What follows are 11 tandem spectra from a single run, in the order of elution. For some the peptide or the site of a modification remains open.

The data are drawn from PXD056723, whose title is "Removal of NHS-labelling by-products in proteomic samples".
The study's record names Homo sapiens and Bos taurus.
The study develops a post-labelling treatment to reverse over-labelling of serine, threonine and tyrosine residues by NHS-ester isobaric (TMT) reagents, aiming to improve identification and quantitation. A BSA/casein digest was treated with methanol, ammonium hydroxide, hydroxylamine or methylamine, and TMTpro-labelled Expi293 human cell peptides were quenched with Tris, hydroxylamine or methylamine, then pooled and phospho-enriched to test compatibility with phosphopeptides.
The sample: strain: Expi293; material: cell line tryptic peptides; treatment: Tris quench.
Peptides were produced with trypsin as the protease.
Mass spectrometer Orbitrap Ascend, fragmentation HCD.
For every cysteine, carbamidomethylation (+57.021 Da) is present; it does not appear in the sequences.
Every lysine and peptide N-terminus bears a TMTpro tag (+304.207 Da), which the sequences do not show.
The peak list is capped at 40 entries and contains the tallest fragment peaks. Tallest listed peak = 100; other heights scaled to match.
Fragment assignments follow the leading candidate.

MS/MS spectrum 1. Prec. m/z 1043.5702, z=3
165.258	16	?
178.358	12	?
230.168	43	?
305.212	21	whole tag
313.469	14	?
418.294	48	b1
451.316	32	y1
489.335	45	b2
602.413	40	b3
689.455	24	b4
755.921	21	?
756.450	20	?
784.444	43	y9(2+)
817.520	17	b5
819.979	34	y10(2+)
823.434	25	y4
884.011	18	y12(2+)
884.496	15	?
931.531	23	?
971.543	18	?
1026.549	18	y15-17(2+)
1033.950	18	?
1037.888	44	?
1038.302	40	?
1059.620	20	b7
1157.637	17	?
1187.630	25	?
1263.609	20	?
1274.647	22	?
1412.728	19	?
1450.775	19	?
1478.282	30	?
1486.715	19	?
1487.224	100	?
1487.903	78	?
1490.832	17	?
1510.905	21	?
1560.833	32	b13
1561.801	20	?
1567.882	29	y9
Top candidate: LALSQNQQSSGAAGPTGKNEEK isolated at M+1
Match confidence: 98%
Matched intensity: 39%
Backbone bonds with an ion: 11 of 21

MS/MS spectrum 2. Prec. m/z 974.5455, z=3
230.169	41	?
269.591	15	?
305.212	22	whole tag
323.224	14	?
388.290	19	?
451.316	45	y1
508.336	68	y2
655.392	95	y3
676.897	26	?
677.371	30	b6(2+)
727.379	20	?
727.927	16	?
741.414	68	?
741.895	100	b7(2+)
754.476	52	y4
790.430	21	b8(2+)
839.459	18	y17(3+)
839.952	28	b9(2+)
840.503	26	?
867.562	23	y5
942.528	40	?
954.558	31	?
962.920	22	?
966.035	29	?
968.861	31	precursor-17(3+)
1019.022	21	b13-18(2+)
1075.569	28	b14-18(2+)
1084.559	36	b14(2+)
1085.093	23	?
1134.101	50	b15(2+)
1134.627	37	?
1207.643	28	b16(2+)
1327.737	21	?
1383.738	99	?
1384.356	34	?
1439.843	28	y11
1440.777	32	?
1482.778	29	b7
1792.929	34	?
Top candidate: TEEKQ(deam)QEPVTSTSLVFGK
Match confidence: 45%
Alternatives: TEEKQQ(deam)EPVTSTSLVFGK (40%); something else (15%)
Localization is not certain.

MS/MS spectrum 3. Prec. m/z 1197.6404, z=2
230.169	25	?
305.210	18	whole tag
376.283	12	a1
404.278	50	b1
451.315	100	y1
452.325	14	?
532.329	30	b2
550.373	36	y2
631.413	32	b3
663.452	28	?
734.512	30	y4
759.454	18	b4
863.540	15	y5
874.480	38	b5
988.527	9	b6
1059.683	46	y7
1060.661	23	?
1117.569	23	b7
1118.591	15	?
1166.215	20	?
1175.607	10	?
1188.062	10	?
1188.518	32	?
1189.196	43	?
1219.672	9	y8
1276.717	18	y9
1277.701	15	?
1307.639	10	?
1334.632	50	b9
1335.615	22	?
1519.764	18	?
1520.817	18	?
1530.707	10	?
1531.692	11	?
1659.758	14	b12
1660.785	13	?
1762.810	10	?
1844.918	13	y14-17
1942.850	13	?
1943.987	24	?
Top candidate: VQVQDNEGCPVEALVK isolated at M+1
Match confidence: 25%
Alternatives: VQVQDN(deam)EGCPVEALVK (10%); something else (65%)
A deamidated peptide is hard to tell from a heavier isotope of the unmodified one.

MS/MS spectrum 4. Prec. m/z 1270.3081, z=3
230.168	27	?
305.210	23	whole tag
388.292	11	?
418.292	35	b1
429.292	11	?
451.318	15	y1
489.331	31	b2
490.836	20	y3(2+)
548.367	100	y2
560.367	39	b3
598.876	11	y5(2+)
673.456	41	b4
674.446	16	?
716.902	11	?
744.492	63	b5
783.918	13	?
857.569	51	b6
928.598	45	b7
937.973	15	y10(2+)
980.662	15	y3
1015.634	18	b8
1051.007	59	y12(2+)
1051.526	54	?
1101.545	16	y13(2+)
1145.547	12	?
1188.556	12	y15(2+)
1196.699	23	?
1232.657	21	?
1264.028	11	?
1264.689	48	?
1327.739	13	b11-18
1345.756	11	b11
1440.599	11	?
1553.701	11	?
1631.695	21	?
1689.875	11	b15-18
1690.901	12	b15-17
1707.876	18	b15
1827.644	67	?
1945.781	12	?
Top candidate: LAALALASSENSSSTPEECEEMSEKPK isolated at M+1
Match confidence: 99%
Matched intensity: 64%
Backbone bonds with an ion: 17 of 26

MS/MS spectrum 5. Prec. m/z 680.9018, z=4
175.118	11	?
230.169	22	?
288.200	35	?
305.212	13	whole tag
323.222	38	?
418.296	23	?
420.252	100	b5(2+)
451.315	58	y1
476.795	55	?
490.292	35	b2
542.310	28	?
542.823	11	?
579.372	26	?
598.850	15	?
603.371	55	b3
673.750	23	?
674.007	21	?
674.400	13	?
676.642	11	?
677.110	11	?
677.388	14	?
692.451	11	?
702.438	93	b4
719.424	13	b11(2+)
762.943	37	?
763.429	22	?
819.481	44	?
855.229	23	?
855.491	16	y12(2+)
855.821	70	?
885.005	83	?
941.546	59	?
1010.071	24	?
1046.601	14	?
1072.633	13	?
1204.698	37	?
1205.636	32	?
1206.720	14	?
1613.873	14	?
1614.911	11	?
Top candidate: ANIVHGLSVLEICLIIAM(ox)K isolated at M+2
Match confidence: 70%
Alternatives: something else (30%)

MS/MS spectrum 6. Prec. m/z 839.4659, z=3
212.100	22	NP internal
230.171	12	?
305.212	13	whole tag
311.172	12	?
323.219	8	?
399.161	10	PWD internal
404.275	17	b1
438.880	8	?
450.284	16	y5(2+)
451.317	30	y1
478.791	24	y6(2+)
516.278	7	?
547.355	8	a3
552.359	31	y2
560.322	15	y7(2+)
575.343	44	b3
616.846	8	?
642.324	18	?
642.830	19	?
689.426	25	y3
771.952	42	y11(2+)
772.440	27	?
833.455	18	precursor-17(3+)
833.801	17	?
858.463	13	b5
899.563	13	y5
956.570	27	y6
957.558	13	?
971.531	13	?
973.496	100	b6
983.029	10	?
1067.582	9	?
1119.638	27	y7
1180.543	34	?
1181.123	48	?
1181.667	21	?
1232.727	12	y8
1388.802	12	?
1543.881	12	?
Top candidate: VGNPWDPNVLYGPLHTK isolated at M+1
Match confidence: 85%
Alternatives: something else (15%)
Matched intensity: 62%
Backbone bonds with an ion: 11 of 16

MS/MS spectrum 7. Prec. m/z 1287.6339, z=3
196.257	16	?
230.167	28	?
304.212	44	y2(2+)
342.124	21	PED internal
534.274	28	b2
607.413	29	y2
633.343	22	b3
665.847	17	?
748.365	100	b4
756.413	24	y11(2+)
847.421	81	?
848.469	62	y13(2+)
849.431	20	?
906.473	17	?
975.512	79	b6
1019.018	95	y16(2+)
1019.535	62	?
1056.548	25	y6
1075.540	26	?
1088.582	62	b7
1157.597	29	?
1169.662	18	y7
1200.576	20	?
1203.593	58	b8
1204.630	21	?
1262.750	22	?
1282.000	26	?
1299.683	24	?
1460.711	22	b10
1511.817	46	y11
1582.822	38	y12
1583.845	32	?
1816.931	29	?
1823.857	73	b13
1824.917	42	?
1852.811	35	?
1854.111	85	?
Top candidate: NDVDVQIDQESYLPEDIAGGVEIYNGDRK isolated at M+1
Match confidence: 80%
Alternatives: NDVDVQIDQ(deam)ESYLPEDIAGGVEIYNGDRK (10%); something else (10%)
A deamidated peptide is hard to tell from a heavier isotope of the unmodified one.

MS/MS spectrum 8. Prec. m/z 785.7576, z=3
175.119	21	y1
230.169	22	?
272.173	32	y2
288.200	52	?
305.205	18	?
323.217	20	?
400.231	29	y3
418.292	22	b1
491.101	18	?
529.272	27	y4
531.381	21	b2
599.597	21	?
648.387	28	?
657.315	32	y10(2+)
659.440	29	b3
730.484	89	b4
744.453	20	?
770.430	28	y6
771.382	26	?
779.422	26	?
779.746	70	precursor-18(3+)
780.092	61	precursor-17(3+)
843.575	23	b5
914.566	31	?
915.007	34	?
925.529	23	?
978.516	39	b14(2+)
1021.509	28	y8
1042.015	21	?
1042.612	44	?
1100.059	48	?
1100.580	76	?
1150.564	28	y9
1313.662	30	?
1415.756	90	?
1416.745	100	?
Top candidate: LLQALAQYQ(deam)NHLQEQPR
Match confidence: 80%
Alternatives: LLQALAQYQN(deam)HLQEQPR (10%); LLQALAQYQNHLQ(deam)EQPR (5%)
Localization is not certain.

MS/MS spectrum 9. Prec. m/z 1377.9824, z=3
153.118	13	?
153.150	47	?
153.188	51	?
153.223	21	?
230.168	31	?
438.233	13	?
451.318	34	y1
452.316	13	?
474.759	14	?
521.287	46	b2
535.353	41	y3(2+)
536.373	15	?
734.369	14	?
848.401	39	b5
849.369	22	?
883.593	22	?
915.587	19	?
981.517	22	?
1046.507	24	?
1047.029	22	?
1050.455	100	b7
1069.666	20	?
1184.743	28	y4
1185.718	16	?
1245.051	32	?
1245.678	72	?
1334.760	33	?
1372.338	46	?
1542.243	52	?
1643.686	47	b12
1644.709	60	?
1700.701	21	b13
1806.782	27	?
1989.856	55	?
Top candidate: SEPDDSDPFSFDGPEIMGCTGCQIDWKK isolated at M+1
Match confidence: 85%
Alternatives: SEPDDSDPFSFDGPEIMGCTGCQ(deam)IDWKK (5%)
A deamidated peptide is hard to tell from a heavier isotope of the unmodified one.
Matched intensity: 31%
Backbone bonds with an ion: 8 of 27

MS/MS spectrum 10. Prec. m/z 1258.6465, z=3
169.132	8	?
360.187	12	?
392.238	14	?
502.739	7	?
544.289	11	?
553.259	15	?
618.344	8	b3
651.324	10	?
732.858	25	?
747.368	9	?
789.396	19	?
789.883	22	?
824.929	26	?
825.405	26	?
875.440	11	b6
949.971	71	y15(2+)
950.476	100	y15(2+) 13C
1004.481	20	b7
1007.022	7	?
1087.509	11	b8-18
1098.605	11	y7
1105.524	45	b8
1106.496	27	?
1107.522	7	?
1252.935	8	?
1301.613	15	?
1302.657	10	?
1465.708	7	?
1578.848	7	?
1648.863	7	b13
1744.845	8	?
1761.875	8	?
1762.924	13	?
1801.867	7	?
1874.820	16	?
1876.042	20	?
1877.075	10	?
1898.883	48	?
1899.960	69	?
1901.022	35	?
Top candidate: SPEEGAETPVYLALLPPDAEGPHGQFVSEK isolated at M+1
Match confidence: 45%
Alternatives: something else (55%)

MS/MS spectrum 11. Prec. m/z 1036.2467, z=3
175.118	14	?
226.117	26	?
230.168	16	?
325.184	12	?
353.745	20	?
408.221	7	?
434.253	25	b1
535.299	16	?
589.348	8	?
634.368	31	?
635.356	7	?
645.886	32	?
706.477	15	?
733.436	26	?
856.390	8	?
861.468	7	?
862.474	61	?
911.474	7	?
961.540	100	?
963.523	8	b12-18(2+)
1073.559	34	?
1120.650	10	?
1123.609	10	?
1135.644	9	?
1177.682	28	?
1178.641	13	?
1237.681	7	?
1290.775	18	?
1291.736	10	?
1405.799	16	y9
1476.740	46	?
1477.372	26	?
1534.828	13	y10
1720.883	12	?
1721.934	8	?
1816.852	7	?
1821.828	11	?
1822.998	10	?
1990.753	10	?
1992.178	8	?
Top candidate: EPAETLKPPEGWRSPRSQK isolated at M+1
Match confidence: 60%
Alternatives: something else (40%)